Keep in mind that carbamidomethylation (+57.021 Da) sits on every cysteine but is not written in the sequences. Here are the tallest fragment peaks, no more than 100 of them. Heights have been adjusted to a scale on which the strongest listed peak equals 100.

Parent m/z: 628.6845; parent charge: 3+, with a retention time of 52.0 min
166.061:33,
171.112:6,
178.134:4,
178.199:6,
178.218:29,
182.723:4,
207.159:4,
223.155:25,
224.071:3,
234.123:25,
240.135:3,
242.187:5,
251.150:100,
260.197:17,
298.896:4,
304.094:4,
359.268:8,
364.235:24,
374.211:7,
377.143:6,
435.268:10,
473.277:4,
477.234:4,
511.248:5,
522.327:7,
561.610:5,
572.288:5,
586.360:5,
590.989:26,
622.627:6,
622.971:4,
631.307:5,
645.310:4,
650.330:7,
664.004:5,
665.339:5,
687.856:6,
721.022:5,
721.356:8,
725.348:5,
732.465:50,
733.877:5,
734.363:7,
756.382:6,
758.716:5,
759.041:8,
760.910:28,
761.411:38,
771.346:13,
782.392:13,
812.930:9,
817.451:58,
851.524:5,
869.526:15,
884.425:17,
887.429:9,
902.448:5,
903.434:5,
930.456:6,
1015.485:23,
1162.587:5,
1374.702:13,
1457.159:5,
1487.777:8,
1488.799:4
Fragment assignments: 171.11 = int(IG); 223.16 = a2; 242.19 = y2-H2O; 251.15 = b2; 260.20 = y2; 359.27 = y3; 364.24 = b3; 374.21 = int(PLY); 435.27 = y7++; 473.28 = int(PLYV); 522.33 = y4; 586.36 = int(PLYVL); 590.99 = y15+++; 732.47 = y6; 760.91 = y13++; 761.41 = y13++ isotope; 812.93 = b14++; 817.45 = y14++; 869.53 = y7; 887.43 = b8
Best candidate: IHIGSSYEKHPLYVLK - confident, 99%
Formula: C89H138N22O23
Calculated mass: 1883.0305 Da
Mass error: +0.6 ppm
Explained intensity: 56%
Backbone bonds with an ion: 9 of 15
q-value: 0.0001

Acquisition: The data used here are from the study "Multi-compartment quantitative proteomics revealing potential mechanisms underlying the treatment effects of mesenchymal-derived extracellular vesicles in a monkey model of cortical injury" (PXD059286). The analysed material came from Macaca mulatta. Recorded for this sample: material: depleted plasma; health: cortical injury of primary motor cortex; time: 14 days after injury (before second infusion). Protease for the digest: trypsin. Fragmentation: HCD; instrument: Orbitrap Fusion Lumos.